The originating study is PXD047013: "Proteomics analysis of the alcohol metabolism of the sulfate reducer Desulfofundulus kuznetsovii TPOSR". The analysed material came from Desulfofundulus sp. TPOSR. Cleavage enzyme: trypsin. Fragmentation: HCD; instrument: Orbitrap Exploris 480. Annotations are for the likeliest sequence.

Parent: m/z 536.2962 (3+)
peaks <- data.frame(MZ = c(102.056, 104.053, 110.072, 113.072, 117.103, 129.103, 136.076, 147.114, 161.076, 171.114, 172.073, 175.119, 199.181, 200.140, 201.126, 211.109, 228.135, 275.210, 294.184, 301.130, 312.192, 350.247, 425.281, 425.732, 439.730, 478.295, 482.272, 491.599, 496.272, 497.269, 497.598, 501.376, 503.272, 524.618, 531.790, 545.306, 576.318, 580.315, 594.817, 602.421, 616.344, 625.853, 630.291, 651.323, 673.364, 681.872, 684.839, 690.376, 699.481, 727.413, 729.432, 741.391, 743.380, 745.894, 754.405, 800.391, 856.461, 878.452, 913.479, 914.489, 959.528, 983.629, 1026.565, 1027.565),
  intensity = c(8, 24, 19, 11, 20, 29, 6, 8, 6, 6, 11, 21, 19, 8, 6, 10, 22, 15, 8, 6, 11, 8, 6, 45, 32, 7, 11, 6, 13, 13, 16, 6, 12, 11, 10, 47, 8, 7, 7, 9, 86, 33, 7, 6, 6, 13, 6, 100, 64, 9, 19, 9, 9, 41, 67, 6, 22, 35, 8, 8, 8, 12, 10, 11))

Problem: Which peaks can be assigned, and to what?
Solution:
m/z 175.119: y1 +R
m/z 545.306: y5
m/z 616.344: y6 +A
m/z 729.432: y7 +L
m/z 576.318: y10++ +REH
m/z 625.853: y11++ +V
m/z 690.376: y12++ +E
m/z 754.405: y13++ +Q
m/z 503.272: y13+++
m/z 228.135: b2 +VQ
m/z 741.391: b6
m/z 878.452: b7 +H
m/z 439.730: b7++
m/z 496.272: b8++ +L
m/z 531.790: b9++ +A
m/z 745.894: y13-NH3++
m/z 211.109: b2-NH3
m/z 200.140: a2
m/z 102.056: imm. E
m/z 110.072: imm. H

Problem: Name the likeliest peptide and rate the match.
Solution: VQEVREHLAGALER
Estimated probability: 0.99